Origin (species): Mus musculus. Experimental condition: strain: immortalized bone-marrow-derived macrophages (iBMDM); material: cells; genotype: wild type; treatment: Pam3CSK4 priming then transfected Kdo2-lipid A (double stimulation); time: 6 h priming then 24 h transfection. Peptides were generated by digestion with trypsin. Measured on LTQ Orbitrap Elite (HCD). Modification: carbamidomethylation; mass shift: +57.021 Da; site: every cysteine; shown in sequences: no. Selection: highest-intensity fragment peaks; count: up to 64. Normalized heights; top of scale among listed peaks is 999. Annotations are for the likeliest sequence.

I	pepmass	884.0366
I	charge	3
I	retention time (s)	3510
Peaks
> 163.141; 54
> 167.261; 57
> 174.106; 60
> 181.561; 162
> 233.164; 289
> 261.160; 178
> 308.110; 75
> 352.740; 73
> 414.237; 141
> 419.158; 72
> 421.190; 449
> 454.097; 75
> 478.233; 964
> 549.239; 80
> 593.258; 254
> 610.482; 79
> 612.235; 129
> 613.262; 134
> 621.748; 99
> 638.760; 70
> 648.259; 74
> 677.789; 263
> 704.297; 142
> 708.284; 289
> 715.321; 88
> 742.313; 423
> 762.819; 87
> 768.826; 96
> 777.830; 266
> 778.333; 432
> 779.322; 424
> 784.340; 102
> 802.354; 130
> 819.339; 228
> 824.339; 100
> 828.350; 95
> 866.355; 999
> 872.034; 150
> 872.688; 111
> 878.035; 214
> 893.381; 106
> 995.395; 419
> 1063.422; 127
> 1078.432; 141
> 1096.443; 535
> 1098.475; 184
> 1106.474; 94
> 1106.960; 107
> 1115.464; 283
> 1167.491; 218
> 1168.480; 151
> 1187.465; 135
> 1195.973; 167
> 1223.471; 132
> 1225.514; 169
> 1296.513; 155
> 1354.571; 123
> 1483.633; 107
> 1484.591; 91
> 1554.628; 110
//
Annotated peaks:
* 478.23 = y4+
* 593.26 = y5+
* 708.28 = y6+
* 779.32 = y7+
* 866.36 = y8+
* 995.40 = y9+
* 1096.44 = y10+
* 1167.49 = y11+
* 1296.51 = y12+
* 1115.46 = y20++
* 261.16 = b2+
* 421.19 = b3+
* 784.34 = b6+
* 549.24 = b9++
* 1225.51 = b10+
* 613.26 = b10++
* 1354.57 = b11+
* 677.79 = b11++
* 1483.63 = b12+
* 742.31 = b12++
* 1554.63 = b13+
* 777.83 = b13++
* 828.35 = b14++
* 414.24 = y4-CH4SO+
* 715.32 = y7-CH4SO+
* 802.35 = y8-CH4SO+
* 1078.43 = y10-H2O+
* 768.83 = b13-H2O++
* 819.34 = b14-H2O++
* 233.16 = a2+
* 878.04 = precursor-H2O+++
* 778.33 = b13++ 13C
ID: LFCPEHSPEQEEATESADDPSM(+15.99)K, probability 99%
PTMs: oxidation on M22; Calculated mass: 2649.0847 Da; Share of listed intensity explained: 75%; Bond coverage: 14 of 22; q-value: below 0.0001; Source protein: PHD finger protein 11 (Phf11, A6H5X4); Residues: 137-159; Taxon: Mus musculus; Neutral mass: 2649.088 Da